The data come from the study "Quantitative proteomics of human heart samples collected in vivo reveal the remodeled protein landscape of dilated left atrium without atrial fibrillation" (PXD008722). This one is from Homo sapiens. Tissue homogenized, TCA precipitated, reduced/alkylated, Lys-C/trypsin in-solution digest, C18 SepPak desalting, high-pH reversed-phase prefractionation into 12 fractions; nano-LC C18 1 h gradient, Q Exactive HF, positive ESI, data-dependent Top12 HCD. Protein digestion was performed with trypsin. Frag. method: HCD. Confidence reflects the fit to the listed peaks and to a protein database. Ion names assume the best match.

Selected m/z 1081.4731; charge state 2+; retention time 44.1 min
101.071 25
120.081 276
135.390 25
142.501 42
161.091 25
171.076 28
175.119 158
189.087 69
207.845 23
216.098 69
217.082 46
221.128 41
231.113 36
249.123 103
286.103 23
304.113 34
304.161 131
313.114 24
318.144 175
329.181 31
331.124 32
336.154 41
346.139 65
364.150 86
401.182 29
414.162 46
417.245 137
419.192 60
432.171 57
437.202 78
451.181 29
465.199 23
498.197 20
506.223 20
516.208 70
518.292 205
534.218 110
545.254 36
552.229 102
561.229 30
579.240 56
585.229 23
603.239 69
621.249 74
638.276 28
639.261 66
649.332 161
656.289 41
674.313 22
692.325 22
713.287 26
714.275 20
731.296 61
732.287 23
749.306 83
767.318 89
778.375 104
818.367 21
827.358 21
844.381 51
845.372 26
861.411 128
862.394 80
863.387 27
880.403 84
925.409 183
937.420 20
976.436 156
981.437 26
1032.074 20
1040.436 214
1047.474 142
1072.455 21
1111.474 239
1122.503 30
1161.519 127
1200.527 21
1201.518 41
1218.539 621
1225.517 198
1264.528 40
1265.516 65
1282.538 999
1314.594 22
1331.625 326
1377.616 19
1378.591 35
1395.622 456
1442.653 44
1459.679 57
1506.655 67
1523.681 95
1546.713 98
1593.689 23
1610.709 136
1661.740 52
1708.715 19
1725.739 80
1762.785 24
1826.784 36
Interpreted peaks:
mz,ion
175.119,y1 +R
304.161,y2 +E
417.245,y3 +L
518.292,y4 +T
649.332,y5 +M
778.375,y6 +E
925.409,y7 +M[Oxidation]
1040.436,y8 +D
1111.474,y9 +A
1225.517,y10 +N
1282.538,y11 +G
1395.622,y12 +L
1523.681,y13 +Q
1610.709,y14 +S
1725.739,y15 +D
1826.784,y16 +T
189.087,b2 +ST
336.154,b3 +F
437.202,b4 +T
552.229,b5 +D
639.261,b6 +S
767.318,b7 +Q
880.403,b8 +L
937.420,b9 +G
1122.503,b11 +NA
861.411,y7-CH4SO
976.436,y8-CH4SO
1047.474,y9-CH4SO
1161.519,y10-CH4SO
1218.539,y11-CH4SO
1264.528,y11-H2O
1265.516,y11-NH3
1331.625,y12-CH4SO
1377.616,y12-H2O
1378.591,y12-NH3
1459.679,y13-CH4SO
1506.655,y13-NH3
1546.713,y14-CH4SO
1593.689,y14-NH3
1661.740,y15-CH4SO
1708.715,y15-NH3
1762.785,y16-CH4SO
171.076,b2-H2O
318.144,b3-H2O
419.192,b4-H2O
534.218,b5-H2O
621.249,b6-H2O
749.306,b7-H2O
862.394,b8-H2O
161.091,a2
1072.455,prec-H2O(2+)
216.098,int SQ
217.082,int TD
221.128,int TF-CO
231.113,int TF-H2O
249.123,int TF
286.103,int TDS-H2O
304.113,int TDS
313.114,int DSQ-H2O
329.181,int SQL
331.124,int DSQ
346.139,int FTD-H2O
364.150,int FTD
432.171,int TDSQ
451.181,int FTDS
465.199,int TFTD
101.071,imm(Q)
120.081,imm(F)
Call: STFTDSQLGNADM[Oxidation]EMTLER
Posterior probability: 0.99
Modifications: oxidation on M13; Error: +0.6 ppm; Share of listed intensity explained: 88%; Bonds covered: 17 of 18; Source protein: Plakophilin-2 (PKP2, Q99959); Location: 337-355; Measured neutral mass: 2160.932 Da